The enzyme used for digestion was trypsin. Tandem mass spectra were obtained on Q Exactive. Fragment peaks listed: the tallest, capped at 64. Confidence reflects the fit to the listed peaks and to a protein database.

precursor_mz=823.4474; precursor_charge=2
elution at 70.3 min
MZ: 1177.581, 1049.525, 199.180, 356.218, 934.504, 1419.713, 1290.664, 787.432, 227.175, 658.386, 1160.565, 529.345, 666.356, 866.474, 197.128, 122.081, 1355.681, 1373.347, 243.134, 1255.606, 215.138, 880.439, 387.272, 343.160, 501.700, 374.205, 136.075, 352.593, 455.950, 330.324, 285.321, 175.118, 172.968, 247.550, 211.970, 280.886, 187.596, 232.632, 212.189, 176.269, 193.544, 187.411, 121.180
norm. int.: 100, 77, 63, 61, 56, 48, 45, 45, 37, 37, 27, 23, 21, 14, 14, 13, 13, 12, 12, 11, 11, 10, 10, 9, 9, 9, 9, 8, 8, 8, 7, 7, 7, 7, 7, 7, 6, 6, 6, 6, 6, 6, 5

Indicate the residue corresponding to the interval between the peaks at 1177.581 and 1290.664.
Measured gap 113.083 versus residue mass 113.084: a match to leucine or isoleucine (L/I).

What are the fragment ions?
1177.581 [y10]; 1049.525 [y9]; 199.180 [a2]; 356.218 [b3]; 934.504 [y8]; 1419.713 [y12]; 1290.664 [y11]; 787.432 [y7]; 227.175 [b2]; 658.386 [y6]; 1160.565 [y10-NH3]; 529.345 [y5]; 1355.681 [b12-NH3]; 243.134 [internal IE]; 215.138 [internal IE-CO]; 387.272 [y3]; 175.118 [y1]

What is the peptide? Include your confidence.
LIEIQDFEEAAIVR (almost certain)

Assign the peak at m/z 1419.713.
The peak at m/z 1419.713 is the ion y12, which here means the last 12 residues (EIQDFEEAAIVR), charge 1+.

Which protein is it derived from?
Nucleotide excision repair protein, with UvrB/UvrC motif (NCTC8317_00495, A0AB74Q2L0), residues 158 to 171 (other genes whose proteins hold it: 4).

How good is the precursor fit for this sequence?
Computed m/z 823.4434, giving +4.8 ppm error.

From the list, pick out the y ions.
y1, y3, y5, y6, y7, y8, y9, y10, y11 and y12.